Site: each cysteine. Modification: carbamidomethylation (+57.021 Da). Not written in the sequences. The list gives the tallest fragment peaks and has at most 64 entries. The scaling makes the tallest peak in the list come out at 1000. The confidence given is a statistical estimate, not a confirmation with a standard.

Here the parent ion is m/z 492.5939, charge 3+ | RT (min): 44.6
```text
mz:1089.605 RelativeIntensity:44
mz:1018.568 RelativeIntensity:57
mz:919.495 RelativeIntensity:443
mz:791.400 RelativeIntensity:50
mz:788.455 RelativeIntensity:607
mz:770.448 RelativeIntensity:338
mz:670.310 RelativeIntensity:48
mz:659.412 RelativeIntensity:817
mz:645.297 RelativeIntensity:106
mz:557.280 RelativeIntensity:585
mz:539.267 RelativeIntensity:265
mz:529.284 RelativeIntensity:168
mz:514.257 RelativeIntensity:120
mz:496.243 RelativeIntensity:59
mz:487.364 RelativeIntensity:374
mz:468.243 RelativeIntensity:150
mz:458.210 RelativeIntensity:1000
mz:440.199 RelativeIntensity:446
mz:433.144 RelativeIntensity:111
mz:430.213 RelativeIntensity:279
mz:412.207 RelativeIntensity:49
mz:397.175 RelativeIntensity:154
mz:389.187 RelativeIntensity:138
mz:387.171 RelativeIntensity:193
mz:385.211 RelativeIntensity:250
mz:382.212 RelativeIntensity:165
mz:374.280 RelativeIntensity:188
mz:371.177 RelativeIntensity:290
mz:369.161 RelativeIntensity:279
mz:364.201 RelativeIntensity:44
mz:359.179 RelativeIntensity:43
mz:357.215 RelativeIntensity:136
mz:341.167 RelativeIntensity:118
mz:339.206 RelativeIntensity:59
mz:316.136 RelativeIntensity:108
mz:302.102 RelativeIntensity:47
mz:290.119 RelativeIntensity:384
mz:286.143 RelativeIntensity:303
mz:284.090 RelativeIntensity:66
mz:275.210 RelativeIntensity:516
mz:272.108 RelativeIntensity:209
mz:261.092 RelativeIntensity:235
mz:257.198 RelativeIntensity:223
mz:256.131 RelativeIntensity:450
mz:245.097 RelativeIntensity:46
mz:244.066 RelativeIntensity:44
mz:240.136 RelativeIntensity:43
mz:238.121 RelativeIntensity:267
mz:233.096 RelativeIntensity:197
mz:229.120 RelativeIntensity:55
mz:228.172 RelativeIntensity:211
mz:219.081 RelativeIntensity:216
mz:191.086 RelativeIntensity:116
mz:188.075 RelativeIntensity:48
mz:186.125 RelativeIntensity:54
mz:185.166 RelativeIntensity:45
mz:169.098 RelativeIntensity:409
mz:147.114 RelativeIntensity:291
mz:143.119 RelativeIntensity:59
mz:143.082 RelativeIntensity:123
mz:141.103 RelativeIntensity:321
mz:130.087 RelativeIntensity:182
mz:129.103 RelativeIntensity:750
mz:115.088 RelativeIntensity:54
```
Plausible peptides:
1) PASMAVMEGDLVKK (confidence 0.99)
Precursor mass error: +5.1 ppm
Matched intensity: 85%
Bond coverage: 11 of 13
Source protein: Rho GTPase-activating protein 17 (ARHGAP17, Q68EM7)
Species: Homo sapiens
Stretches of unproven order: P1-A2, G9-D10
Fragment ions: y1 = 147.114, y2 = 275.210, y3 = 374.280, y4 = 487.364, y6 = 659.412, y7 = 788.455, y8 = 919.495, y9 = 1018.568, y10 = 1089.605, b2 = 169.098, b3 = 256.131, b4 = 387.171, b5 = 458.210, b6 = 557.280, y1-H2O = 129.103, y1-NH3 = 130.087, y2-H2O = 257.198, y7-H2O = 770.448, b3-H2O = 238.121, b4-H2O = 369.161, b5-H2O = 440.199, b6-H2O = 539.267, b7-H2O = 670.310, a2 = 141.103, a4 = 359.179, a5 = 430.213, a6 = 529.284, internal SM-CO = 191.086, internal SM = 219.081, internal VK = 228.172, internal DL = 229.120, internal ME-CO = 233.096, internal ME = 261.092, internal ASM-H2O = 272.108, internal EGD-H2O = 284.090, internal GDL = 286.143, internal ASM = 290.119, internal EGD = 302.102, internal GDLV = 385.211, internal SMAV = 389.187, internal MEGD = 433.144

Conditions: The sample was sourced from Homo sapiens. Proteolytic enzyme: trypsin. These are HCD spectra.